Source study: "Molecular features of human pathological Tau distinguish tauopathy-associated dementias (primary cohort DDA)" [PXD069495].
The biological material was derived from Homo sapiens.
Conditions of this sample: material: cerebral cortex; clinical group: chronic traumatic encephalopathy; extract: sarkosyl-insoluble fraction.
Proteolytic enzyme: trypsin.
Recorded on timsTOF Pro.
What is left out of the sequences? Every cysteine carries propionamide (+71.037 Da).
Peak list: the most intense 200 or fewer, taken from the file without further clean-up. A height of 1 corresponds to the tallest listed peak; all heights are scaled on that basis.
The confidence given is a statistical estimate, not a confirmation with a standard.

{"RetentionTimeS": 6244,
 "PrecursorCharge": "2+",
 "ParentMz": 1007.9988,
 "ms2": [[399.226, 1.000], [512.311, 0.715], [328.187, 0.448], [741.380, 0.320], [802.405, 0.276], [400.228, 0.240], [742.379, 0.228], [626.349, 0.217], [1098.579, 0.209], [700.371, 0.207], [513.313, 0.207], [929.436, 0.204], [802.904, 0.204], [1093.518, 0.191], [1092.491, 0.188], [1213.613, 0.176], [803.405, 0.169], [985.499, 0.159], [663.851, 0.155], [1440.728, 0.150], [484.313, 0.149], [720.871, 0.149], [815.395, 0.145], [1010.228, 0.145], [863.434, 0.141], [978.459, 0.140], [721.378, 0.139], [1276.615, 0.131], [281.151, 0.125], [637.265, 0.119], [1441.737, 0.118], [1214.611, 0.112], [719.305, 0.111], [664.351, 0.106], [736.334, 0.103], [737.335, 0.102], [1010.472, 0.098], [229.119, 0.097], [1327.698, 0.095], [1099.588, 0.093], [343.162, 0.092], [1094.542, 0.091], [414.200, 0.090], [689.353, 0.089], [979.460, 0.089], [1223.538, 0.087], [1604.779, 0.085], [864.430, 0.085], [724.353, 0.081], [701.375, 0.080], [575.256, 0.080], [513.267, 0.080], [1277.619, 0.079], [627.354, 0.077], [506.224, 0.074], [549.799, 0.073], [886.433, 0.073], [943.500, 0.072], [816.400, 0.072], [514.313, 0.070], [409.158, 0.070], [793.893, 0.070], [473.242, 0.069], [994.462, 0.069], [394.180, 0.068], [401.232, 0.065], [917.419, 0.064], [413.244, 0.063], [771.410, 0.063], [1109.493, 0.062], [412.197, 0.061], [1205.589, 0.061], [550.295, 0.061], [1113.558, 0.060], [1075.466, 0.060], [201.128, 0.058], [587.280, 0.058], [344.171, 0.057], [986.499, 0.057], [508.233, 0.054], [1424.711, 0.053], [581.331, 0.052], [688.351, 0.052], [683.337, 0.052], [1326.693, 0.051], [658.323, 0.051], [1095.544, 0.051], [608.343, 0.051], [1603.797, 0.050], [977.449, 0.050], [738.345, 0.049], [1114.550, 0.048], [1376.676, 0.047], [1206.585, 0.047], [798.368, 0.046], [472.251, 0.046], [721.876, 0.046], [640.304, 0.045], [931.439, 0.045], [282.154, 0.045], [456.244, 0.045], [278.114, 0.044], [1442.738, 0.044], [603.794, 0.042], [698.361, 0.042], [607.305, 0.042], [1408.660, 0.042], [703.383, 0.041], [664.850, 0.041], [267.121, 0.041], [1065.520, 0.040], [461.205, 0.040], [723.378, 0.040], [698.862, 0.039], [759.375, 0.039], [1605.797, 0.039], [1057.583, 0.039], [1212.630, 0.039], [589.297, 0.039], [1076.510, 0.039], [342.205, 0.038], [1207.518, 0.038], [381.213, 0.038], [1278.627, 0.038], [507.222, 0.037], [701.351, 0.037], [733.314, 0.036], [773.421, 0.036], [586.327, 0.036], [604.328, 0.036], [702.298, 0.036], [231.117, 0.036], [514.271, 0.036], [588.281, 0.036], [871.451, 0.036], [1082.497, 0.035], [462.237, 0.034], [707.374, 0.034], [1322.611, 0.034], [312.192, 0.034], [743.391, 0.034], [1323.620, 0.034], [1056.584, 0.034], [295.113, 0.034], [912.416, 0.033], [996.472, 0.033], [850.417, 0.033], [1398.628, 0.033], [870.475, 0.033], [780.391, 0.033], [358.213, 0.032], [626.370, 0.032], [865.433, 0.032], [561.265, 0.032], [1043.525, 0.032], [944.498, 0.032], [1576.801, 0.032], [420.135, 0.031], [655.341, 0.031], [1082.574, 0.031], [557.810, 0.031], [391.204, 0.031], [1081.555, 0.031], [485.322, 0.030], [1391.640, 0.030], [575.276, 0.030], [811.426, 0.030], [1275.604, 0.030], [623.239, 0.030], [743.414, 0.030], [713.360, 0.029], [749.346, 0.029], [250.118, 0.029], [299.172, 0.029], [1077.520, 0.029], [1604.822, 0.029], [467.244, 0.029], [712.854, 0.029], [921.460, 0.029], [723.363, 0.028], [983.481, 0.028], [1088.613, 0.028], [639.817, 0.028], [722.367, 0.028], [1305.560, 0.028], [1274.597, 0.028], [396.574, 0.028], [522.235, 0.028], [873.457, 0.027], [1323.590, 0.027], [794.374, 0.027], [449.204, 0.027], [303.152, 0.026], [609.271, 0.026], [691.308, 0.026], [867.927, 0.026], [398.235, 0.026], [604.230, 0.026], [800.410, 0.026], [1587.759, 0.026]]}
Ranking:
#1 VEIGQKRASEDTTSGS[+27.9949]PPK, very likely, 85%
#2 other, long shot, 15%
PTMs: formylation on S16; Chemical formula: C83H139N25O33; Theoretical neutral mass: 2013.9967 Da; Precursor error: -6.8 ppm; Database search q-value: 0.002; From protein: Apoptosis inhibitor 5 (API5, Q9BZZ5); Location: 449-467; Taxon: Homo sapiens
Peak assignments: 456.24 y4, 513.27 y5 +G, 701.35 y7 +TS, 802.41 y8 +T, 917.42 y9 +D, 229.12 b2 +VE, 342.21 b3 +I, 399.23 b4 +G, 1098.58 b10, 549.80 b10++, 1213.61 b11 +D, 607.31 b11++, 780.39 b15++, 886.43 b17++ +S[+27.9949]P, 683.34 y7-H2O, 381.21 b4-H2O, 1081.56 b10-NH3, 299.17 internal IGQ, 400.23 b4 13C, 401.23 b4 13C2, 514.27 y5 13C, 803.41 y8 13C, 1099.59 b10 13C, 1214.61 b11 13C